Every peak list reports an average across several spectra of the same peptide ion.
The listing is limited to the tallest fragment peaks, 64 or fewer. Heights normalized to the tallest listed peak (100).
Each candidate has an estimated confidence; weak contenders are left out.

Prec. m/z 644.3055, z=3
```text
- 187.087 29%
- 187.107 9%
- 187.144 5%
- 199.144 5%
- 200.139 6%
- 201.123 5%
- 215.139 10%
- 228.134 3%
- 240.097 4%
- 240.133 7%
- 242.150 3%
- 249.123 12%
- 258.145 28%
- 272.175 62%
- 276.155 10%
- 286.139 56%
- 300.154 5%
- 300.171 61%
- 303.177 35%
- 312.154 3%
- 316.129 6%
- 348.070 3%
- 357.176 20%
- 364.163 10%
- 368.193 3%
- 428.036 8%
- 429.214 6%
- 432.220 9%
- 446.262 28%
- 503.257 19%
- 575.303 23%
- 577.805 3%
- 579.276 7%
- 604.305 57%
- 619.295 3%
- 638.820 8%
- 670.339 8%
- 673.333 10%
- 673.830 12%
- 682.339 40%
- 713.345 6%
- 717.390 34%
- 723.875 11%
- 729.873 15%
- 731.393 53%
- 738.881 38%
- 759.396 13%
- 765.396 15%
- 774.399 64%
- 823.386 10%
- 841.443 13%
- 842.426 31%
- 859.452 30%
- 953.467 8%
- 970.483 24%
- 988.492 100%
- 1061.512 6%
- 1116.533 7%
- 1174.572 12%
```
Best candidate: DGLALSS(+79.97)RNGYLTAEQR
Match probability: 0.85
Competing matches: DGLALS(+79.97)SRNGYLTAEQR (0.10)
Modifications: phosphorylation on S7
Molecular formula: C77H128N25O31P
Share of listed intensity explained: 42%
Bonds covered: 7 of 16
From protein: Pantothenate synthetase (panC, P31663)
Organism: Escherichia coli
Order not fixed by the main ion series: D1-L3, L5-Y11, Q16-R17
Annotated peaks for the first candidate:
- int. LT-CO, 187.14
- int. LS, 201.12
- int. LT, 215.14
- int. GLA, 242.15
- a3, 258.15
- b3, 286.14
- y2, 303.18
- b4, 357.18
- y3, 432.22
- y4, 503.26
- y5, 604.31
- y11-H3PO4++, 638.82
- y12-H3PO4++, 682.34
- y6, 717.39
- y13-H3PO4++, 738.88
- y14-H3PO4++, 774.40
- y14++, 823.39
- y16-H3PO4++, 859.45
- b11-H3PO4, 1116.53

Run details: Sample organism: Escherichia coli. Tandem mass spectra were obtained by HCD.